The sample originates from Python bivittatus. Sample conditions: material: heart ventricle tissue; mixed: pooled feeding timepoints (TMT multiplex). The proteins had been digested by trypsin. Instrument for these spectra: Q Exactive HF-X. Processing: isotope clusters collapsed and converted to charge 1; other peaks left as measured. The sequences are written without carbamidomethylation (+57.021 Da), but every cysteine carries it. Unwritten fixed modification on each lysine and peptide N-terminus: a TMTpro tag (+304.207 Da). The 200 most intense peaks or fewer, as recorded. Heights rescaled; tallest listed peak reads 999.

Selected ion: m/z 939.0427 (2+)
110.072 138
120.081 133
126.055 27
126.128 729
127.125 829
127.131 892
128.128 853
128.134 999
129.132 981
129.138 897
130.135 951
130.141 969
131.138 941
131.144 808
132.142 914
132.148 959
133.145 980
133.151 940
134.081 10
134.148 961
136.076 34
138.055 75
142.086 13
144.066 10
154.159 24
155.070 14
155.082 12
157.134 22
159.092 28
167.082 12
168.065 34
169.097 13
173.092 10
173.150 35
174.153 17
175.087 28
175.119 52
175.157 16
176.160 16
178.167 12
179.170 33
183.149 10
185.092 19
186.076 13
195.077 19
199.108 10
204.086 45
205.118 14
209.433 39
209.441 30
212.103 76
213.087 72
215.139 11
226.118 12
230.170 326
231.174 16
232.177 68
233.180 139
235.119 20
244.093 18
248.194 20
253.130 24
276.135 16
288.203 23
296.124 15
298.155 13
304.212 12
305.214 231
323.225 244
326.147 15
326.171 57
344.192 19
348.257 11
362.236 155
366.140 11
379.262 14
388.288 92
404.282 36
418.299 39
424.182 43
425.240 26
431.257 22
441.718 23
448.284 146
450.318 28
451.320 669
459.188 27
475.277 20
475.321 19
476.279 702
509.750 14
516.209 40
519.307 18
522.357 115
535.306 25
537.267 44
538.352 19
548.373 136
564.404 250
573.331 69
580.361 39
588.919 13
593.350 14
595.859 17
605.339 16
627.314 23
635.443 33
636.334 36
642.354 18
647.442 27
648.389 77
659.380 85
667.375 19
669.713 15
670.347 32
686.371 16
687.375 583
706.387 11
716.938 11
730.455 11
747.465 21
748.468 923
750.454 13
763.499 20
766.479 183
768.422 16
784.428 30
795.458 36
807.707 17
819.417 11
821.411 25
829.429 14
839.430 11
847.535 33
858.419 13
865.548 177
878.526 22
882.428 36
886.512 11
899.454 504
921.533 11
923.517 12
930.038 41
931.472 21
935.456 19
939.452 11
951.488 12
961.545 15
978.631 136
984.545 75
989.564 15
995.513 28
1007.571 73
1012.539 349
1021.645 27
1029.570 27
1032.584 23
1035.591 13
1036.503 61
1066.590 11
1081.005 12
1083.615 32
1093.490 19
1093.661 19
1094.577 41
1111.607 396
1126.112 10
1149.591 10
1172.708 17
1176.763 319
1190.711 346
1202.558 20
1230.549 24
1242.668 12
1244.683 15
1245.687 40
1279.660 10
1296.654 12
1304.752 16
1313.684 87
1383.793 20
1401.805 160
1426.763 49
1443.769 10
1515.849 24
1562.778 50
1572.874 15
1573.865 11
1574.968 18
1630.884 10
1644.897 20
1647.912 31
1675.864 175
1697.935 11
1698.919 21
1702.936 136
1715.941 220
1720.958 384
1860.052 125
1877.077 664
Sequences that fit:
- GNPNPDIVW(ox)LK (confidence 90%)
Mods: oxidation on W9; Molecular formula: C74[13C]14H139N17[15N]4O23; Monoisotopic mass: 1876.0704 Da; Mass error: +0.2 ppm; Explained intensity: 81%; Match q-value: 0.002; Protein match: Titin (TTN, A0A9F5I8Y1); Organism: Python bivittatus; Observed mass: 1876.071 Da
Peak assignments: {"128.134": "tag reporter", "129.132": "tag reporter", "133.145": "tag reporter", "130.141": "tag reporter", "134.148": "tag reporter", "132.148": "tag reporter", "130.135": "tag reporter", "131.138": "tag reporter", "133.151": "tag reporter", "748.468": "y3-H2O", "132.142": "tag reporter", "129.138": "tag reporter", "127.131": "tag reporter", "128.128": "tag reporter", "127.125": "tag reporter", "131.144": "tag reporter", "126.128": "tag reporter", "476.279": "b2", "451.320": "y1", "1877.077": "prec", "687.375": "b4", "899.454": "b6", "1111.607": "b8", "1012.539": "b7", "1190.711": "y7", "564.404": "y2", "305.214": "cleaved tag", "766.479": "y3", "865.548": "y4", "1401.805": "y9", "362.236": "b1", "448.284": "a2", "978.631": "y5", "1313.684": "b9", "659.380": "a4", "212.103": "int. NP", "984.545": "a7", "213.087": "int. PD", "573.331": "b3", "326.171": "int. PDI", "1426.763": "b10", "537.267": "int. PNPDI", "424.182": "int. PNPD", "930.038": "prec-H2O^2", "1094.577": "b8-NH3", "882.428": "b6-NH3", "636.334": "int. PNPDIV", "847.535": "y4-H2O", "1083.615": "a8", "670.347": "b4-NH3", "784.428": "b5", "159.092": "W immonium", "995.513": "b7-NH3", "425.240": "int. PDIV", "1515.849": "y10", "627.314": "int. PDIVW(ox)", "1383.793": "y9-H2O", "1093.661": "y6", "185.092": "int. PD-CO", "595.859": "y7^2", "1172.708": "y7-H2O", "1304.752": "y8", "326.147": "int. NPN", "1296.654": "b9-NH3"}